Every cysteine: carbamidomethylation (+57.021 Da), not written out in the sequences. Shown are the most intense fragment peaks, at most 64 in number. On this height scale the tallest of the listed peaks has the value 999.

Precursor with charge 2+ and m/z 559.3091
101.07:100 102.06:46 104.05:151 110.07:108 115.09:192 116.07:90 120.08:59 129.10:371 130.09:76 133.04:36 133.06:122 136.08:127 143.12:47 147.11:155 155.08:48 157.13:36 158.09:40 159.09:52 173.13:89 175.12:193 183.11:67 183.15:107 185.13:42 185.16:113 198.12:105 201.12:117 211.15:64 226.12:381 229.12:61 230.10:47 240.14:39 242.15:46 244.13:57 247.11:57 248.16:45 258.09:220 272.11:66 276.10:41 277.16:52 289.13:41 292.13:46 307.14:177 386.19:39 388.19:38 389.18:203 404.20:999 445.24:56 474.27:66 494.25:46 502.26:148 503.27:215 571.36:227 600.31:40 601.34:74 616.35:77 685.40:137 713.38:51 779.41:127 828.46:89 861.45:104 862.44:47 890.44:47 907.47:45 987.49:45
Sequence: IPQYIVPCK
How sure: very high
Modified residues: only the fixed ones; Theoretical neutral mass: 1116.6002 Da; Precursor mass error: +3.1 ppm; Explained intensity: 48%; Backbone bonds with an ion: 7 of 8; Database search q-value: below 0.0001; Protein match: ATP-dependent RNA helicase cyt-19, mitochondrial (cyt-19, Q1K8F7); Protein's organism: Neurospora crassa; Observed mass: 1116.604 Da; Order not shown by the fragments: I1-P2
Explained peaks:
y3 404.20
y1-H2O 129.10
y4 503.27
PQY internal 389.18
y2 307.14
y1 147.11
b4 502.26
Y immonium 136.08
y6 779.41
a2 183.15
Q immonium 101.07
y5 616.35
y1-NH3 130.09
PQYIV internal 601.34
a4 474.27
b2 211.15
y7-NH3 890.44
y8-NH3++ 494.25
y7 907.47
y8-NH3 987.49
y2-H2O 289.13
y3-H2O 386.19
C(cam) immonium 133.04

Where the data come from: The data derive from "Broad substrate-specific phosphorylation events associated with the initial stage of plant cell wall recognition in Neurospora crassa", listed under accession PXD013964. Species of origin: Neurospora crassa. Sample details: strain: FGSC 2489; genotype: wild type; medium: Vogel's salts, pre-grown on 2% sucrose; treatment: cellobiose; dose: 0.5%; time: 2 minute. Digestion was done with trypsin. For these measurements the instrument was Q Exactive.